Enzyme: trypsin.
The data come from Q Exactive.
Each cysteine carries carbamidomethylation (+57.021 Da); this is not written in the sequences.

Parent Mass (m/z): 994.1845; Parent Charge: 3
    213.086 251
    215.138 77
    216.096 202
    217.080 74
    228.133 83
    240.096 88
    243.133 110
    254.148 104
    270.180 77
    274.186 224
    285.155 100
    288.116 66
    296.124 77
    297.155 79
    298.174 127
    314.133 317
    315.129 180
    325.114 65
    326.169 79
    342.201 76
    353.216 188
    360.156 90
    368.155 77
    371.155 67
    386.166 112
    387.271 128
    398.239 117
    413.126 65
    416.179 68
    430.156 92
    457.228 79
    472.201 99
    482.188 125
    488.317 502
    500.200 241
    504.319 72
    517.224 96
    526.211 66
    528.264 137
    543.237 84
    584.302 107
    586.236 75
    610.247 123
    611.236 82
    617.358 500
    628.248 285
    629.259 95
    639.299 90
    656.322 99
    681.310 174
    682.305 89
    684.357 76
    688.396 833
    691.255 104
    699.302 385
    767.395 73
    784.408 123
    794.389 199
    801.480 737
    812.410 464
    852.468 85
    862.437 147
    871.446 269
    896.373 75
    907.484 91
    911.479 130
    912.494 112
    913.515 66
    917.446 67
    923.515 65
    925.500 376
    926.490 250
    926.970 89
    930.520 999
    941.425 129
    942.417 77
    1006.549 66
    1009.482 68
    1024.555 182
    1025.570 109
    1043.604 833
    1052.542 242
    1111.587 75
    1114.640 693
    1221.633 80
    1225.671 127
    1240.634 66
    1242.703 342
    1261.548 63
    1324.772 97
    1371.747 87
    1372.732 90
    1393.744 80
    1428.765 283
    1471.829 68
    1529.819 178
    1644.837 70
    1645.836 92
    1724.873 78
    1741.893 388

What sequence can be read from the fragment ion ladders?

Neutral precursor mass: 2979.532 Da, from m/z 994.1845 at charge 3+.

The y ladder begins at 19.018 (water plus a proton) and is read from the C-terminus:
y2 274.186: +255.168 = a gap consistent with R + V
y3 387.271: +113.085 = L/I
y4 488.317: +101.046 = T
y5 617.358: +129.041 = E
y6 688.396: +71.038 = A
y7 801.480: +113.084 = L/I
y8 930.520: +129.040 = E
y9 1043.604: +113.084 = L/I
y10 1114.640: +71.036 = A
y11 1242.703: +128.063 = Q
y12 1371.747: +129.044 = E
y13 1428.765: +57.018 = G
y14 1529.819: +101.054 = T
y15 1644.837: +115.018 = D
y16 1741.893: +97.056 = P
Difference between MH+ and the last y ion: 1238.65 = an unassigned stretch

From the N-terminus, the b series, with one proton (1.007) as its origin:
b(n) 270.180: +269.173 = a gap consistent with L/I + R
b(n) 398.239: +128.059 = Q
b(n) 584.302: +186.063 = a gap consistent with W, or A + D, or E + G
b(n) 812.410: +228.108 = a gap consistent with D + L/I, or E + V, or M + P
b(n) 925.500: +113.090 = L/I
b(n) 1024.555: +99.055 = V
b(n) 1111.587: +87.032 = S

b 1111.587 plus y 1741.893 differs from the neutral mass plus two protons by 128.07 = Q

Together the steps give [269.173 Da]Q[186.063 Da][228.108 Da]LVSQPDTGEQALELAETL[255.168 Da], with each open stretch written as its mass. L = Leu or Ile.

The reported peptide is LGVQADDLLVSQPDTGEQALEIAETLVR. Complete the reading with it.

269.173 = LGV (calculated 269.174)
186.063 = AD (calculated 186.064)
228.108 = DL (calculated 228.111)
255.168 = VR (calculated 255.170)
Total: 2979.540 Da calculated, 2979.532 Da from the precursor.

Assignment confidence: near certain
Identified fragments:
| m/z | ion |
|---|---|
| 930.520 | y8 |
| 1043.604 | y9 |
| 688.396 | y6 |
| 801.480 | y7 |
| 1114.640 | y10 |
| 488.317 | y4 |
| 617.358 | y5 |
| 812.410 | b8 |
| 1741.893 | y16 |
| 925.500 | b9 |
| 1242.703 | y11 |
| 314.133 | int(PDT) |
| 1428.765 | y13 |
| 871.446 | y16^2+ |
| 213.086 | int(PD) |
| 500.200 | int(PDTGE) |
| 274.186 | y2 |
| 216.096 | int(SQ) |
| 1024.555 | b10 |
| 315.129 | int(QAD) |
| 1529.819 | y14 |
| 681.310 | b7-18 |
| 862.437 | y16-18^2+ |
| 387.271 | y3 |
| 1225.671 | y11-17 |
| 398.239 | b4 |
| 386.166 | int(GEQA) |
| 243.133 | int(LE) |
| 584.302 | b6 |
| 285.155 | int(GVQ) |
| 430.156 | int(QADD) |
| 1645.836 | y15 M+1 |
| 907.484 | b9-18 |
| 682.305 | b7-17 |
| 926.970 | y17-17^2+ |
| 1371.747 | y12 |
| 228.133 | int(VQ) |
| 1221.633 | b12-18 |
| 457.228 | int(DDLL) |
| 1724.873 | y16-17 |
| 270.180 | b3 |
| 296.124 | int(PDT-18) |
| 215.138 | int(TL) |
| 342.201 | int(DLL) |
| 1111.587 | b11 |
| 217.080 | int(DT) |
| 1644.837 | y15 |
| 416.179 | int(TGEQ) |
| 371.155 | int(PDTG) |
| 288.116 | int(TGE) |
| 1006.549 | b10-18 |